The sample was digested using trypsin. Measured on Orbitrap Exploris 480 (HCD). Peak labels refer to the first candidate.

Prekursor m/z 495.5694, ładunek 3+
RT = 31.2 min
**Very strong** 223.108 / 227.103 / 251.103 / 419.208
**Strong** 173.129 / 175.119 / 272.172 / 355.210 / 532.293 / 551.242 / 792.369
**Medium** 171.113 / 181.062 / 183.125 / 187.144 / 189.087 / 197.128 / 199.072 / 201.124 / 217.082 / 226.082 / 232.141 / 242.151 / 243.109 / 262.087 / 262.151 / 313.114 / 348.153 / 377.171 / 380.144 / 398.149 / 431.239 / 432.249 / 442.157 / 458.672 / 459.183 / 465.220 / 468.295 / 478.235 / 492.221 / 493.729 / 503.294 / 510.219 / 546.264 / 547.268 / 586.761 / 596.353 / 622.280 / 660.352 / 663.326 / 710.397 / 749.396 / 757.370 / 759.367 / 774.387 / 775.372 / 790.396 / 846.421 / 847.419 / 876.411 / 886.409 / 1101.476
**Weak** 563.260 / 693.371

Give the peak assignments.
175.119 -> y_1+, 551.242 -> y_10++, 792.369 -> y_7+, 663.326 -> y_6+, 622.280 -> y_12++, 586.761 -> y_11++, 493.729 -> y_9++, 465.220 -> y_8++, 232.141 -> y_2+, 242.151 -> b_3+, 1101.476 -> y_10+, 503.294 -> y_5+

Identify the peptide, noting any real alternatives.
AAVAAN[+0.9840]GHEC[+57.0215]ATVGR - 99%

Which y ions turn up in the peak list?
y1, y2, y5, y6, y7, y8, y9, y10, y11 and y12.

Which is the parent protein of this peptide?
Gamma-glutamyl transpeptidase (100862776, A0A8R2GBJ5), residues 46 to 60.

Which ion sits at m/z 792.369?
Identity of m/z 792.369: y_7+ - the last 7 residues (ECATVGR), charge 1+.